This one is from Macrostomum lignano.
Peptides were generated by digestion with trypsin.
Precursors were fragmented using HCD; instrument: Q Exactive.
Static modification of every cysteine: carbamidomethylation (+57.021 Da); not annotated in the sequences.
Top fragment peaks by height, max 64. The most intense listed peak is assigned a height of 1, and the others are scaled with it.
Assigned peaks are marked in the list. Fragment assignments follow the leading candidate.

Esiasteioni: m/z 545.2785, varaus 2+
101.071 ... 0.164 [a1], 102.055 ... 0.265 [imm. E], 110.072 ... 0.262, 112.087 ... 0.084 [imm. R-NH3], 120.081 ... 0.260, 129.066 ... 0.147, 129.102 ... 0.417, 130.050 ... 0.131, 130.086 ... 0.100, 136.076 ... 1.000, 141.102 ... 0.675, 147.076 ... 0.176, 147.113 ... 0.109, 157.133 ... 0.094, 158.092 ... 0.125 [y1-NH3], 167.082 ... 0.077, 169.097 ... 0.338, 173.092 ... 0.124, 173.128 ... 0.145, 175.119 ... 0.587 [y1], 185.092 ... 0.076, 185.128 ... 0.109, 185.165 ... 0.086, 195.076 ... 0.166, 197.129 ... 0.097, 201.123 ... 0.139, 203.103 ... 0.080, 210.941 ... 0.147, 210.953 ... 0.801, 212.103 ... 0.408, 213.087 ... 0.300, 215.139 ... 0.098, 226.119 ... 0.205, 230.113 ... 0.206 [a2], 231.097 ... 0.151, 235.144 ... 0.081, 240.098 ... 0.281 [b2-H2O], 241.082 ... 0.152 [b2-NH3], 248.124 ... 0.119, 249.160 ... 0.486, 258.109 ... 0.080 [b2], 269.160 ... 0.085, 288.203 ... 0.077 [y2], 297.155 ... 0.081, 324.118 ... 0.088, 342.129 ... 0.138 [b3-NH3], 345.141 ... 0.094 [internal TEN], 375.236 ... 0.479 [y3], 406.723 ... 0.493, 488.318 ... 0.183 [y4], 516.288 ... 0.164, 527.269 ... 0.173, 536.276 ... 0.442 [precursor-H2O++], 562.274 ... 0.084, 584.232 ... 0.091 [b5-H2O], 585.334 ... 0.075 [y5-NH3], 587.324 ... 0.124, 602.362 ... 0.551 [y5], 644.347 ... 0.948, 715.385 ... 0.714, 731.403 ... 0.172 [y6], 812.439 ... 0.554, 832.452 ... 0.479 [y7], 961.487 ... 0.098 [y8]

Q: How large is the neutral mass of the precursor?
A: Using (m/z − 1.00728) × 2, the mass is 1088.542 Da.

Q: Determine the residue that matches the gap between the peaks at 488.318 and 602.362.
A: Subtraction gives 114.044, which matches the residue mass of asparagine (N) (114.043).

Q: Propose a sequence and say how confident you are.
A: {"QETENISIR": "99%"}

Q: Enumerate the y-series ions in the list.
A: y1, y2, y3, y4, y5, y6, y7 and y8.

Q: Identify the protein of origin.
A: Uncharacterized protein (BOX15_Mlig016941g2, A0A267G5J8), residues 118 to 126 (shared; other genes: 1).

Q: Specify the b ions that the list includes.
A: b2.

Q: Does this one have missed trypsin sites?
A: None were missed.